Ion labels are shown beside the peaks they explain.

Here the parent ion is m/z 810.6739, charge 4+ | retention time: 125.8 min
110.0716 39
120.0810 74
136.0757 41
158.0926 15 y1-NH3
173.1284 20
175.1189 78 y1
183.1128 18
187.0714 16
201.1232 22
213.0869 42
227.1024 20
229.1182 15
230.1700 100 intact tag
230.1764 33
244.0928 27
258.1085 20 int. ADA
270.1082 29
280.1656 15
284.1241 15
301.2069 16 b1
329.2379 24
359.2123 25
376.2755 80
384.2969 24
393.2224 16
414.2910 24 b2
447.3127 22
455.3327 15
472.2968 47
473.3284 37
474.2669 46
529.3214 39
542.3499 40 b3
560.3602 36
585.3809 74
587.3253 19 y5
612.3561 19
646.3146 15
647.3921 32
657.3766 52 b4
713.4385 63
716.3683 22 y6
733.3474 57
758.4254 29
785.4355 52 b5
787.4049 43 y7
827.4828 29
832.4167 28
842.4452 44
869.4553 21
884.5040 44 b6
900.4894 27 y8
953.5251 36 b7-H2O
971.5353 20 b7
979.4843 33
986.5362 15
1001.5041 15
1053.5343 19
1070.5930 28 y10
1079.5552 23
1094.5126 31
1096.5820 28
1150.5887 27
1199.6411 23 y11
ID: [TMT6plex]-ALQDQVSIQSADAQEQVEGLLAENNALR, 99%
PTMs: a TMT 6/10/11-plex tag on the N-terminus
Formula: C133[13C]4H228N39[15N]O50
Theoretical neutral mass: 3238.6633 Da
Error: +1.0 ppm
Cleavages seen: 14 of 27
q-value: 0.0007
From protein: GRIP1-associated protein 1 (GRIPAP1, Q4V328)
Residues: 312-339
Organism: Homo sapiens

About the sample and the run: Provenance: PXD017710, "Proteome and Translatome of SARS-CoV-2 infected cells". The analysed material came from Homo sapiens. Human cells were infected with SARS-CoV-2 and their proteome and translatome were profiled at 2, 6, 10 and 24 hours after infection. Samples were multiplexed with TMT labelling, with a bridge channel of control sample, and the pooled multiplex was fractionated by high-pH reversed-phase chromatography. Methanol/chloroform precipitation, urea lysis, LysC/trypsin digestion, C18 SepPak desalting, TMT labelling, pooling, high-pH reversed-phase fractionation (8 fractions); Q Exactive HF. The sample: run type: fraction series; material: cells; fraction: 3. The peptides come from proteins digested with trypsin. Instrument = Q Exactive HF; fragmentation = HCD.